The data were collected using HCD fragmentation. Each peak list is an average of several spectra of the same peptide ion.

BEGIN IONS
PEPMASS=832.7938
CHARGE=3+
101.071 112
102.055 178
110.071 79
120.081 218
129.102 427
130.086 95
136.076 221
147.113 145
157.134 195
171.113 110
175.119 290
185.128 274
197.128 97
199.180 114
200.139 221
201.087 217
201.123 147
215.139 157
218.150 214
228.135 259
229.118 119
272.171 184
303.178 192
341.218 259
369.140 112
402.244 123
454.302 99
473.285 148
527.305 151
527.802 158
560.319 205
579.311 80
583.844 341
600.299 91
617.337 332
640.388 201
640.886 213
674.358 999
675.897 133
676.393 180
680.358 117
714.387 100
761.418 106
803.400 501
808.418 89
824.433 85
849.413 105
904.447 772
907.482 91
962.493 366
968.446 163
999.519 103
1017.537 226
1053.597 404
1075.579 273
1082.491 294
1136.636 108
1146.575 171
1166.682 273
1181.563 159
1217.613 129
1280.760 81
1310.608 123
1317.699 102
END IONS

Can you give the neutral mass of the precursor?
Evaluating 3 × (m/z − 1.00728) gives 2495.360 Da.

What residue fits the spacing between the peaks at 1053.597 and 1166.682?
Spacing 113.085 -> leucine or isoleucine (L/I), residue mass 113.084.

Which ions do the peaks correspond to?
175.119: y1 | 303.178: y2 | 402.244: y3 | 473.285: y4 | 560.319: y5 | 617.337: y6 | 674.358: y7 | 803.400: y8 | 904.447: y9 | 1017.537: y10 | 1146.575: y11 | 1217.613: y12 | 228.135: b2 | 341.218: b3 | 454.302: b4 | 1053.597: b9 | 527.305: b9++ | 1166.682: b10 | 583.844: b10++ | 640.388: b11++ | 675.897: b12++ | 999.519: y10-H2O | 200.139: a2 | 157.134: int(LA-CO) | 171.113: int(AV) | 185.128: int(LA) | 197.128: int(LT-H2O) | 201.087: int(AE) | 201.123: int(DI-CO) | 215.139: int(LT) | 229.118: int(DI) | 101.071: imm Q | 102.055: imm E | 527.802: b9++ isotope | 640.886: b11++ isotope | 676.393: b12++ isotope

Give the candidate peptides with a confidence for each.
NLLIKNDIEILAELTEGGSAVQR
Match probability: 99%
Close rivals: none

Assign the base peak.
Identity of m/z 674.358: y7 - the last 7 residues (GGSAVQR), charge 1+.

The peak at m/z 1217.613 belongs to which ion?
The ion at m/z 1217.613 is y12, corresponding to the last 12 residues (AELTEGGSAVQR), charge 1+.

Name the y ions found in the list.
y1, y2, y3, y4, y5, y6, y7, y8, y9, y10, y11 and y12.

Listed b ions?
b2, b3, b4, b9, b10, b11 and b12.